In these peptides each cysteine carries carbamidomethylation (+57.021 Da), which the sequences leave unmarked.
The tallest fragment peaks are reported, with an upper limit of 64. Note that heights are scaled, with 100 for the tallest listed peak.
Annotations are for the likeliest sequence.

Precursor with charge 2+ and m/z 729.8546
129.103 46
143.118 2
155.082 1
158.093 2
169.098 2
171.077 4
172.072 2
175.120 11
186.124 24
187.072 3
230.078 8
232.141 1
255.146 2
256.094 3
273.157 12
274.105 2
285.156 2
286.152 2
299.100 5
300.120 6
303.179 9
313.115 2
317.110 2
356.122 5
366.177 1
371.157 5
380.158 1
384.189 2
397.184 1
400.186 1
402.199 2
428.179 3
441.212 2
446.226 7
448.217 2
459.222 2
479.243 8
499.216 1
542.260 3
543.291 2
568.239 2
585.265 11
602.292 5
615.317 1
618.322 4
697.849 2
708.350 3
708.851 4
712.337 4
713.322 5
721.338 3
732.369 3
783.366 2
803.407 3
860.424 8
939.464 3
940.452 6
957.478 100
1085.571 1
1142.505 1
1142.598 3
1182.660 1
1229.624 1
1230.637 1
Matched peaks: 175.120 = y1 +R | 448.217 = y4 +SGE | 618.322 = y6 +GL | 732.369 = y7 +N | 803.407 = y8 +A | 860.424 = y9 +G | 957.478 = y10 +P | 479.243 = y10++ | 1085.571 = y11 +K | 543.291 = y11++ | 1142.598 = y12 +G | 1229.624 = y13 +S | 615.317 = y13++ | 230.078 = b2 +[+43.0058]-GE | 317.110 = b3 +S | 158.093 = y1-NH3 | 286.152 = y2-H2O | 939.464 = y10-H2O | 940.452 = y10-NH3 | 299.100 = b3-H2O | 356.122 = b4-H2O | 721.338 = precursor-NH3++ | 155.082 = int(PG) | 172.072 = int(NG) | 186.124 = int(GK) | 187.072 = int(GE) | 255.146 = int(SGK-H2O) | 256.094 = int(ESG-H2O) | 273.157 = int(SGK) | 274.105 = int(ESG) | 285.156 = int(NGL) | 397.184 = int(PGANG) | 402.199 = int(ESGK) | 1230.637 = y13 iso1
Putative IDs: {"[+43.0058]-GESGKPGANGLSGER": "99%"}
Formula: C57H95N21O24
Calculated mass: 1457.6859 Da
Bonds covered: 10 of 14
Stretches of unproven order: G1-E2, G10-L11, S12-E14

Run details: The sample comes from Homo sapiens. Sample conditions: clinical group: histologically normal; time: adult; material: esophagus; extract: basic reversed-phase peptide fractionation; method: basic reversed-phase fractionation, LTQ Orbitrap Elite; fraction: 03. The digestion used trypsin. Note that fragmentation was by HCD.